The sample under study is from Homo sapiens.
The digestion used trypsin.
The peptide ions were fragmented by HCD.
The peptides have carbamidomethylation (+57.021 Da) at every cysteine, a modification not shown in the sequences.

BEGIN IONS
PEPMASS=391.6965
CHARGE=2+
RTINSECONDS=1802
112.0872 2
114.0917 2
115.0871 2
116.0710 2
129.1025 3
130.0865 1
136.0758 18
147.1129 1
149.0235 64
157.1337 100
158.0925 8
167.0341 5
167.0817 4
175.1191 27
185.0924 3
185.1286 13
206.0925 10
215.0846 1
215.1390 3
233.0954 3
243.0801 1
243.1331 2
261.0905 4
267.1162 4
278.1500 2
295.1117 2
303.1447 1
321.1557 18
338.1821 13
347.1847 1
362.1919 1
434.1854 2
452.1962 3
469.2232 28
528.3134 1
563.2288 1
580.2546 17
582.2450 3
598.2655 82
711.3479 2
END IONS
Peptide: AIEMYR (60%); alternatively ALEMYR (35%)
Precursor neutral mass: 781.378 Da
Peak labels (best match): 112.09: imm. R-NH3; 136.08: imm. Y; 157.13: a2+; 158.09: y1-NH3+; 175.12: y1+; 185.13: b2+; 215.14: internal-IE-CO; 233.10: internal-EM-CO; 243.08: internal-EM-H2O; 243.13: internal-IE; 261.09: internal-EM; 267.12: internal-MY-CO; 295.11: internal-MY; 321.16: y2-NH3+; 338.18: y2+; 452.20: y3-NH3+; 469.22: y3+; 580.25: y4-H2O+; 598.27: y4+; 711.35: y5+